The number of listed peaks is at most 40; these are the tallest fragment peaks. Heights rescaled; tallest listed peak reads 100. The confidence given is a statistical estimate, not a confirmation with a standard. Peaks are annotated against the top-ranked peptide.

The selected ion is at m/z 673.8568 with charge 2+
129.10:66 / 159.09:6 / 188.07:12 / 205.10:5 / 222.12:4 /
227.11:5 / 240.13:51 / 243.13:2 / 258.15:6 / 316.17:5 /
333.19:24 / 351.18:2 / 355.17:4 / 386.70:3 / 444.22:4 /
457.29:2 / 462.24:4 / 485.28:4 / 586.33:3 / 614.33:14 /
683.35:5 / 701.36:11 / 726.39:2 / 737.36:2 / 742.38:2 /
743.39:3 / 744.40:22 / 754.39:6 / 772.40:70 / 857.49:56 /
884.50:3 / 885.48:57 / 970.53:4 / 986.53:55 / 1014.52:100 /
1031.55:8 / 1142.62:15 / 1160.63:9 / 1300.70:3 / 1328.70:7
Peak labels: 159.09 imm. W, 205.10 y(1), 227.11 b(2)-NH3, 240.13 internal EK-H2O, 243.13 internal IE, 258.15 internal EK, 316.17 y(2)-NH3, 333.19 y(2), 351.18 b(6)++, 355.17 b(3)-NH3, 386.70 b(7)++, 444.22 y(3)-H2O, 457.29 a(4), 462.24 y(3), 485.28 b(4), 586.33 a(5), 614.33 b(5), 683.35 b(6)-H2O, 701.36 b(6), 744.40 a(7), 754.39 b(7)-H2O, 772.40 b(7), 857.49 a(8), 885.48 b(8), 986.53 a(9), 1014.52 b(9), 1142.62 b(10)
Peptide call: SRQIESAIEKW (0.99)
Theoretical neutral mass: 1345.6990 Da | Precursor error: +0.0 ppm | Matched intensity: 81% | Protein: Cathepsin L-like (cpl-1, O45734) | Protein positions: 22-32

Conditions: The sample was taken from Caenorhabditis elegans. Sample conditions: strain: syp-4::ha(ie29); gfp::cosa-1(meIs8); genotype: HA-tagged SYP-4, GFP-tagged COSA-1; material: meiotic nuclei from germline; time: young adult (48 hours after L1); medium: peptone-enriched nematode growth medium with E. coli OP50; treatment: bait: anti-HA antibody (SYP-4::HA); extract: anti-HA immunoprecipitation, in-gel digestion. Proteins were digested with chymotrypsin.